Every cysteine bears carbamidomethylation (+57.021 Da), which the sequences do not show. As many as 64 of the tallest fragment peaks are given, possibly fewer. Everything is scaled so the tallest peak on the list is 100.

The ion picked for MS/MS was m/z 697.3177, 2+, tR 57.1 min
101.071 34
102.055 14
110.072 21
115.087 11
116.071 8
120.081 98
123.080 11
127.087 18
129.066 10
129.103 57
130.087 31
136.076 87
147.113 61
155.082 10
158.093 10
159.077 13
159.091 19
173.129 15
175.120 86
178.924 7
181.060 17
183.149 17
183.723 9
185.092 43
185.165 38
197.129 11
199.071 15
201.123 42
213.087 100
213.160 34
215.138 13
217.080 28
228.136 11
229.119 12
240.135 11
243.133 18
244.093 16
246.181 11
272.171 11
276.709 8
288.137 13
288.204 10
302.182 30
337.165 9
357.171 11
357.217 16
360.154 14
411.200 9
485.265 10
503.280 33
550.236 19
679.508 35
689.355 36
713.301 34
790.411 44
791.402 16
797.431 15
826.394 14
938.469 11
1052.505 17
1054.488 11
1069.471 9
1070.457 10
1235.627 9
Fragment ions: [(147.113, "y1 +K"), (246.181, "y2 +V"), (503.280, "y4 +EQ"), (689.355, "y5 +W"), (790.411, "y6 +T"), (1052.505, "y8 +DF"), (129.103, "y1-H2O"), (130.087, "y1-NH3"), (357.217, "y3-NH3"), (485.265, "y4-H2O"), (102.055, "a1"), (217.080, "a2"), (360.154, "int. PDF"), (101.071, "immonium Q"), (120.081, "immonium F"), (159.091, "immonium W")]
Match: EDPDFTWEQVK (prob. 99%)
Calculated monoisotopic mass: 1392.6198 Da; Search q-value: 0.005; Protein match: S-adenosylmethionine synthase (PHATRDRAFT_bd913, B7S466); Residues: 372-382; Observed mass: 1392.621 Da; Stretches of unproven order: E1-P3, D4-F5, E8-Q9

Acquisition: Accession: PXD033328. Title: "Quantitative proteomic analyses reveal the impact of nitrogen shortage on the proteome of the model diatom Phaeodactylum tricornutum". Derived from Phaeodactylum tricornutum. Protease used: trypsin. Acquisition details: instrument Q Exactive HF, fragmentation HCD.